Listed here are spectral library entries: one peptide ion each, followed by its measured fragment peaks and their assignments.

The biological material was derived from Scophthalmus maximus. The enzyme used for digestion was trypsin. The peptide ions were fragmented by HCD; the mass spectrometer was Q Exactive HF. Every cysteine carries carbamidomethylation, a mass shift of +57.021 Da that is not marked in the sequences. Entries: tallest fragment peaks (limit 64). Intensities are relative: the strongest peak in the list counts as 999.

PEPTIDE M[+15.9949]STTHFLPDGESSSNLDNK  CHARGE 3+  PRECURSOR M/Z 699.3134
110.071 141 H immonium
120.081 183 F immonium
129.102 262 y1-18
136.076 73
147.113 158 y1
187.070 82 GE internal
209.103 68
213.087 244 PD internal
261.156 321 y2
270.108 155 PDG internal
320.171 63
329.152 89
338.180 110
347.155 89
353.145 65
361.152 153 b6^2
371.155 120
376.182 141 y3
381.141 68
399.153 220 PDGE internal
403.698 122
409.219 60
486.184 93 PDGES internal
489.262 147 y4
552.250 78 b10^2
574.230 170 b5
598.342 191
598.846 467
603.305 164 y5
622.773 166 y12-18^2
631.777 534 y12^2
642.363 135
657.302 69 b6-64
660.278 68 b12^2
687.326 63
690.342 385 y6
693.306 138 parent-18^3
721.297 397 b6
742.360 94
770.381 187 b7-64
771.373 76
777.371 397 y7
780.391 75
798.362 60
806.385 117 a7
816.368 96 b7-18
834.381 999 b7
846.388 65 y8-18
847.381 59 y8-17
864.403 710 y8
880.474 65
987.601 94
988.587 204
1002.401 93
1046.468 95 b9
1050.466 188 y10
1058.627 72
1059.617 195
1060.637 75
1103.483 137 b10
1165.496 135 y11
1232.527 94 b11
1245.530 67 y12-17
1262.548 264 y12
Match confidence: 99%

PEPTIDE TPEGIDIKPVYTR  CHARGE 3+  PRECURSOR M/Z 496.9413
110.071 310
120.081 140
129.102 836
136.076 181 Y immonium
139.087 118
147.113 82
169.133 88
171.113 155 a2
175.119 98 y1
199.108 167 b2
201.123 468
225.098 57
227.103 62
229.119 155
237.135 86
242.187 65
310.177 59
318.179 340 y5^2
347.699 64
349.152 131
382.227 71 y6^2
384.670 135
388.182 152
415.188 58
421.205 66
438.769 113 y7^2
459.562 60
463.256 248 y12^3
464.773 95
465.254 52
473.777 58
487.278 50 y8-18^2
500.278 59
512.234 177 PEGID internal
513.243 69
538.300 100 y4
540.766 53
549.767 72
562.232 52
572.765 64
581.342 148
581.770 143
591.289 67
609.298 166
613.281 195 b6
631.809 67
633.297 214
635.351 999 y5
640.309 74
645.857 223 y11^2
693.437 54
694.381 262 y12^2
697.297 282
698.291 73
704.334 137
722.382 185
743.451 90
763.450 92 y6
768.332 220
780.469 197
874.434 54
938.445 79
961.475 87
1025.482 118
Match confidence: 99%

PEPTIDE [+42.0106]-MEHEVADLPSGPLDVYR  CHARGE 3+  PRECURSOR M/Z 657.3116
110.071 171 H immonium
120.081 653
129.102 314
136.076 189 Y immonium
143.118 126
147.113 272
159.092 266
175.119 271 y1
185.092 390
187.144 325
201.123 458
213.087 248
215.138 120
219.150 337
229.118 340
247.144 241
293.113 227
328.116 204
333.194 142
342.203 200
385.133 289
392.183 158
404.229 236
428.251 122
437.252 119 y3
470.224 217
498.219 177
502.266 298 y9^2
527.818 137
552.277 123 y4
556.340 124
569.200 183 b4
577.345 187
600.313 145
638.393 440
648.822 178
664.416 338
665.408 142
668.268 209 b5
689.376 126
739.313 123 b6
758.372 148
762.417 212 y6
817.437 999
824.469 338
838.457 147
847.473 153
854.331 736 b7
906.466 357 y8
907.481 180
916.452 138
923.540 236
924.529 121
930.520 219
939.507 334
967.412 255 b8
972.531 202
987.540 407
1003.521 284 y9
1022.601 127
1058.503 137
1068.549 467
1102.571 173
1274.568 179
Match confidence: 90%

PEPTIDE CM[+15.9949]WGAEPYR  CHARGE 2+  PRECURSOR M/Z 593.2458
110.071 94
116.017 24
120.081 28
129.102 145
130.086 68
133.043 189 a1
136.076 147 Y immonium
147.113 148
155.118 63
159.092 32 W immonium
161.038 74
169.097 27
175.119 52 y1
183.113 29
186.124 27
201.087 24
201.106 44
207.112 126
216.080 48
225.099 26
227.049 97
228.117 27
229.100 70
235.108 122
246.127 999
262.140 64
274.122 173
291.046 23
306.147 54
308.072 77 b2
319.161 193
345.160 74
418.228 104
435.239 68 y3
491.753 60
531.312 44
535.270 84
552.245 30
564.282 33 y4
586.944 24
587.280 35
590.785 31
599.789 60
602.355 25
635.308 203 y5
692.335 197 y6
713.381 29
716.840 140
730.410 52
743.859 43
751.374 24
752.359 314
774.305 24
785.414 44
809.409 24
845.440 102
878.417 263 y7
902.368 47
973.396 65
982.488 72
1069.527 98
1086.490 71
1185.559 30
1198.569 38
Match confidence: 99%

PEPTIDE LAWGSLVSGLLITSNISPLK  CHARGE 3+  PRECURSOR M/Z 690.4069
120.081 123
129.103 57 y1-18
130.087 37 y1-17
136.076 69
143.118 45
147.113 104 y1
157.134 106 a2
159.092 397 W immonium
173.129 40
175.120 74
185.128 118 b2
187.145 63 IT-28 internal
199.180 80 LL-28 internal
215.140 48 IT internal
225.086 195
225.964 40
227.175 59 LL internal
229.155 174
260.197 49 y2
357.251 232 y3
371.219 39
383.172 60
411.166 582
427.233 41
428.233 59 b4
444.284 167 y4
478.249 58
484.326 52
492.785 45
496.256 78
524.251 122
541.345 340
548.348 39
549.315 40
557.365 63 y5
581.268 211
628.345 71 b6
654.431 227
671.406 114 y6
681.874 39
682.385 93
700.346 73
727.414 95 b7
728.351 42
758.442 290 y7
800.424 56
801.496 175
853.457 79 b9-18
858.520 999
859.492 709 y8
871.472 141 b9
956.547 45
966.539 72 b10-18
971.603 243
972.576 396 y9
974.564 38
984.551 204 b10
1085.659 116 y10
1097.640 102 b11
1151.614 51
1157.686 38
1237.561 38
1342.798 35 y13
1343.793 35 y13 M+1
Match confidence: 99%